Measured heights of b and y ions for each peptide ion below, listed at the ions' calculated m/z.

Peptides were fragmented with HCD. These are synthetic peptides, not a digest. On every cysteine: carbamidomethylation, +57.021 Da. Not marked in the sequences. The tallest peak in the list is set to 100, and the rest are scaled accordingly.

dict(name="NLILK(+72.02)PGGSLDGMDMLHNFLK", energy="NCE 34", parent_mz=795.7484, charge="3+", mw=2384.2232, peak_list=[
    (147.1128, 44, "y1"),
    (228.1343, 80, "b2"),
    (260.1969, 21, "y2"),
    (261.1577, 14, "y4^2"),
    (341.2183, 100, "b3"),
    (521.3082, 17, "y4"),
    (658.3671, 28, "y5"),
    (866.4133, 94, "y16^2"),
    (902.4917, 30, "y7"),
    (1205.5806, 26, "y10"),
    (1320.6075, 25, "y11")
])

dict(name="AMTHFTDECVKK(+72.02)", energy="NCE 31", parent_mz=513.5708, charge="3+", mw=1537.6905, peak_list=[
    (110.0706, 100, "y1^2"),
    (203.0849, 10, "b2"),
    (219.1339, 84, "y1"),
    (221.0994, 3, "b4^2"),
    (345.1574, 6, "b6^2"),
    (347.2289, 58, "y2"),
    (402.6709, 4, "b7^2"),
    (441.1915, 3, "b4"),
    (446.2973, 31, "y3"),
    (467.1922, 18, "b8^2"),
    (588.2599, 9, "b5"),
    (606.3279, 4, "y4"),
    (689.3076, 4, "b6"),
    (735.3705, 2, "y5"),
    (804.3345, 15, "b7"),
    (933.3771, 12, "b8"),
    (951.4452, 2, "y7")
])

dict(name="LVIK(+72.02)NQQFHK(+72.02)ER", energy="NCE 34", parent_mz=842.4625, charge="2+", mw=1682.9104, peak_list=[
    (175.1190, 20, "y1"),
    (213.1598, 60, "b2"),
    (304.1616, 18, "y2"),
    (326.2438, 5, "b3"),
    (504.2776, 35, "y3"),
    (522.7647, 1, "y7^2"),
    (526.3599, 5, "b4"),
    (579.7861, 6, "y8^2"),
    (640.4028, 3, "b5"),
    (641.3365, 46, "y4"),
    (679.8442, 25, "y9^2"),
    (736.3862, 22, "y10^2"),
    (768.4614, 2, "b6"),
    (785.9205, 5, "y11^2"),
    (788.4050, 41, "y5"),
    (896.5200, 1, "b7"),
    (916.4636, 36, "y6"),
    (1043.5884, 1, "b8"),
    (1044.5221, 35, "y7"),
    (1158.5651, 100, "y8"),
    (1180.6473, 3, "b9"),
    (1358.6812, 64, "y9"),
    (1380.7634, 2, "b10"),
    (1471.7653, 35, "y10"),
    (1509.8060, 1, "b11"),
    (1570.8336, 2, "y11")
])

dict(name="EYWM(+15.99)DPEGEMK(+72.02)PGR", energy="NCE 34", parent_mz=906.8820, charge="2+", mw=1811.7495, peak_list=[
    (175.1190, 14, "y1"),
    (232.1404, 2, "y2"),
    (293.1132, 8, "b2"),
    (329.1932, 58, "y3"),
    (479.1925, 5, "b3"),
    (529.3093, 9, "y4"),
    (536.7582, 3, "y9^2"),
    (626.2279, 2, "b4"),
    (660.3497, 14, "y5"),
    (789.3923, 3, "y6"),
    (846.4138, 21, "y7"),
    (975.4564, 6, "y8"),
    (1072.5092, 100, "y9"),
    (1187.5361, 23, "y10"),
    (1334.5715, 4, "y11")
])

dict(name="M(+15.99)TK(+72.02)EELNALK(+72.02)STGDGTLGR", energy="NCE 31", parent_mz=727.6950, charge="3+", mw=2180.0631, peak_list=[
    (175.1190, 40, "y1"),
    (232.1404, 16, "y2"),
    (338.1747, 3, "y7^2"),
    (345.2245, 7, "y3"),
    (388.6985, 3, "y8^2"),
    (432.2145, 10, "y9^2"),
    (446.2722, 5, "y4"),
    (449.2065, 8, "b3"),
    (467.7130, 7, "b7^2"),
    (532.2725, 9, "y10^2"),
    (559.7736, 3, "b9^2"),
    (578.2490, 11, "b4"),
    (618.3206, 12, "y6"),
    (659.8316, 2, "b10^2"),
    (675.3420, 45, "y7"),
    (703.3476, 6, "b11^2"),
    (707.2916, 21, "b5"),
    (776.3897, 36, "y8"),
    (820.3757, 9, "b6"),
    (863.4218, 100, "y9"),
    (934.4186, 14, "b7"),
    (975.4722, 1, "b17^2"),
    (1005.4557, 29, "b8"),
    (1063.5378, 54, "y10"),
    (1118.5398, 34, "b9"),
    (1176.6219, 4, "y11"),
    (1361.7019, 1, "y13")
])

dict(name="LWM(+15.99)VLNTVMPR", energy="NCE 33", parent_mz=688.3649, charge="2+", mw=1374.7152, peak_list=[
    (175.1190, 100, "y1"),
    (272.1717, 39, "y2"),
    (300.1707, 29, "b2"),
    (403.2122, 17, "y3"),
    (447.2061, 15, "b3"),
    (603.3283, 26, "y5"),
    (717.3712, 52, "y6"),
    (830.4553, 68, "y7"),
    (929.5237, 69, "y8"),
    (1076.5591, 52, "y9")
])

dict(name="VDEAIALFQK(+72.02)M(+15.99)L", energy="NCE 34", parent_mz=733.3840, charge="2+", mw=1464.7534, peak_list=[
    (215.1026, 100, "b2"),
    (279.1373, 60, "y2"),
    (344.1452, 80, "b3"),
    (415.1823, 86, "b4"),
    (479.2534, 99, "y3"),
    (528.2664, 25, "b5"),
    (599.3035, 32, "b6")
])

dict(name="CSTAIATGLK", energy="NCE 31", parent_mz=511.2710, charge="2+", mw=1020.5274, peak_list=[
    (147.1128, 100, "y1"),
    (248.0699, 47, "b2"),
    (260.1969, 4, "y2"),
    (301.6972, 4, "y6^2"),
    (317.2183, 30, "y3"),
    (349.1176, 23, "b3"),
    (418.2660, 45, "y4"),
    (420.1548, 13, "b4"),
    (489.3031, 69, "y5"),
    (533.2388, 6, "b5"),
    (602.3872, 74, "y6"),
    (673.4243, 100, "y7"),
    (774.4720, 80, "y8"),
    (861.5040, 42, "y9"),
    (875.4291, 3, "b9")
])

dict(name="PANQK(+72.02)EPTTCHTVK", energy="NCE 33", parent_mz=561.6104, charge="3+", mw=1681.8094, peak_list=[
    (147.1128, 69, "y1"),
    (169.0972, 67, "b2"),
    (283.1401, 38, "b3"),
    (306.1610, 56, "b5^2"),
    (347.2289, 28, "y3"),
    (411.1987, 100, "b4"),
    (484.2878, 30, "y4"),
    (611.3148, 70, "b5"),
    (740.3574, 65, "b6"),
    (768.8592, 65, "b13^2")
])